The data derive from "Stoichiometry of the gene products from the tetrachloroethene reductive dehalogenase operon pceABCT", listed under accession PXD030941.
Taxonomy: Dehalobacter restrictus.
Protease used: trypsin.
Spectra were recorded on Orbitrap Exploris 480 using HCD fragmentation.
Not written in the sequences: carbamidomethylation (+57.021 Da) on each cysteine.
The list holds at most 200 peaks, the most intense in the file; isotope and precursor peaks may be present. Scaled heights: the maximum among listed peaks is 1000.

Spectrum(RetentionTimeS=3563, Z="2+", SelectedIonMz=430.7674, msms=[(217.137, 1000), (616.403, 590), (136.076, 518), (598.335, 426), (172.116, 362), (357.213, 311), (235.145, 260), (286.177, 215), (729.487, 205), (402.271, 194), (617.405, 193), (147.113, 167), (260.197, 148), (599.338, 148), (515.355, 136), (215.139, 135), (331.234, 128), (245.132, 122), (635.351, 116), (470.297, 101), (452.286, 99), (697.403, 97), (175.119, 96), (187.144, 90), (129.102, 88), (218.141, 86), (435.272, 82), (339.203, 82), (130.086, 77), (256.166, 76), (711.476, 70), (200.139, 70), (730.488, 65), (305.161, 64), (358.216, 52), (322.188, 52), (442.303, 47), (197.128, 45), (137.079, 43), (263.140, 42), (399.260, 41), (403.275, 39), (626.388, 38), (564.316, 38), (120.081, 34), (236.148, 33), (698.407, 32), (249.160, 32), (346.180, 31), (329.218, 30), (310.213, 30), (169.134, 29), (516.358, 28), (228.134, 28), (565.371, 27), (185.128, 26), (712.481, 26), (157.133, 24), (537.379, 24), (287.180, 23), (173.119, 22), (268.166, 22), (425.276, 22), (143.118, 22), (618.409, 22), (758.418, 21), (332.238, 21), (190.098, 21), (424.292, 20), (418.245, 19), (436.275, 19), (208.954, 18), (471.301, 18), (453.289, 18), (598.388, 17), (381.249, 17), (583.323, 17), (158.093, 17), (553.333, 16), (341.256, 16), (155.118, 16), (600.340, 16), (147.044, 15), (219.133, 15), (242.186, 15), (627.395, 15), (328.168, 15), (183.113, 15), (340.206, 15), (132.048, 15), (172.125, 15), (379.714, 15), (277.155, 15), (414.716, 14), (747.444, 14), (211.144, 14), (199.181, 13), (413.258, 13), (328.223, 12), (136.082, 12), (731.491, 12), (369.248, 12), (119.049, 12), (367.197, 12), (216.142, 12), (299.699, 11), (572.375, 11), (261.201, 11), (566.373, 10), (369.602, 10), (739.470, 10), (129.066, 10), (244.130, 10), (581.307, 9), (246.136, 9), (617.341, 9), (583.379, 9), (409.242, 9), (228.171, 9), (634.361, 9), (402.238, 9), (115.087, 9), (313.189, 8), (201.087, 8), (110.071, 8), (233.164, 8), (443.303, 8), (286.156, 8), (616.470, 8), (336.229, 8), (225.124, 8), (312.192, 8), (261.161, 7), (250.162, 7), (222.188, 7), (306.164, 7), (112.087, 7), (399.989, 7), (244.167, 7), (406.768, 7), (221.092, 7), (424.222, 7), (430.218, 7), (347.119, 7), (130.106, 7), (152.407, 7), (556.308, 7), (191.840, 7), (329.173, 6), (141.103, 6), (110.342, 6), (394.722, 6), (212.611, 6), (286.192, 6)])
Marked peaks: 147.113: y1+ | 260.197: y2+ | 331.234: y3+ | 402.271: y4+ | 515.355: y5+ | 616.403: y6+ | 729.487: y7+ | 245.132: b2+ | 346.180: b3+ | 129.102: y1-H2O+ | 130.086: y1-NH3+ | 242.186: y2-H2O+ | 598.388: y6-H2O+ | 299.699: y6-H2O++ | 711.476: y7-H2O+ | 328.168: b3-H2O+ | 583.323: b6-H2O+ | 217.137: a2+ | 157.133: internal-LA-CO | 185.128: internal-LA | 187.144: internal-LT-CO | 197.128: internal-LT-H2O | 215.139: internal-LT | 256.166: internal-LAA | 268.166: internal-TLA-H2O | 286.177: internal-TLA | 310.213: internal-LTL-H2O | 328.223: internal-LTL | 357.213: internal-TLAA | 369.248: internal-LAAI | 399.260: internal-LTLA | 130.106: y1-H2O+ isotope | 216.142: internal-LT isotope | 218.141: a2+ isotope | 246.136: b2+ isotope | 261.201: y2+ isotope | 287.180: internal-TLA isotope | 329.173: b3-H2O+ isotope | 332.238: y3+ isotope | 358.216: internal-TLAA isotope | 403.275: y4+ isotope | 516.358: y5+ isotope | 617.405: y6+ isotope | 618.409: y6+ 2nd isotope | 712.481: y7-H2O+ isotope | 730.488: y7+ isotope | 731.491: y7+ 2nd isotope
Putative peptide: MLTLAAIK
Match confidence: confident, 99%
Chemical formula: C39H73N9O10S; Monoisotopic mass: 859.5201 Da; Precursor mass error: +0.2 ppm; Explained intensity: 54%; Source protein: D-3-phosphoglycerate dehydrogenase (GQ588_05740, A0A857DFX1); Precursor neutral mass: 859.520 Da